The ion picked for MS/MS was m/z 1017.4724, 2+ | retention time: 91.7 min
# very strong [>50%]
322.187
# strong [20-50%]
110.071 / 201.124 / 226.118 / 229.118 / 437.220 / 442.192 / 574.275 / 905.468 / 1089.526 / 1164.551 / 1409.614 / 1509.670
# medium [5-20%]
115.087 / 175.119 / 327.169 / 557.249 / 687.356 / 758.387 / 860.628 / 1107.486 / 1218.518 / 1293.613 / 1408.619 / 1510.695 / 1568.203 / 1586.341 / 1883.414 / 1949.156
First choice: VEAPQTDEGW[Oxidation]FALHDFR (moderate, 75%)
Neutral mass: 2032.930 Da
What each peak is:
* 322.187 = y2
* 226.118 = internal-PQ
* 1089.526 = y8-H2O
* 229.118 = b2
* 1509.670 = y12
* 201.124 = a2
* 1409.614 = y11 isotope
* 905.468 = y7
* 437.220 = y3
* 110.071 = imm H
* 442.192 = internal-PQTD
* 574.275 = y4
* 1164.551 = y9
* 758.387 = y6
* 1293.613 = y10
* 175.119 = y1
* 1408.619 = y11
* 687.356 = y5
* 557.249 = y4-NH3

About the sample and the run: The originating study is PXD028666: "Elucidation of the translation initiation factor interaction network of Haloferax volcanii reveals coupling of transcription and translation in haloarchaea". Taxonomy: Haloferax volcanii. Experimental condition: material: cytoplasmic extract, nickel affinity eluate; extract: His6-tag co-affinity isolation, tryptic digest. The protein sample was treated with trypsin for digestion. Spectra were acquired by HCD fragmentation; the instrument was LTQ Orbitrap Velos.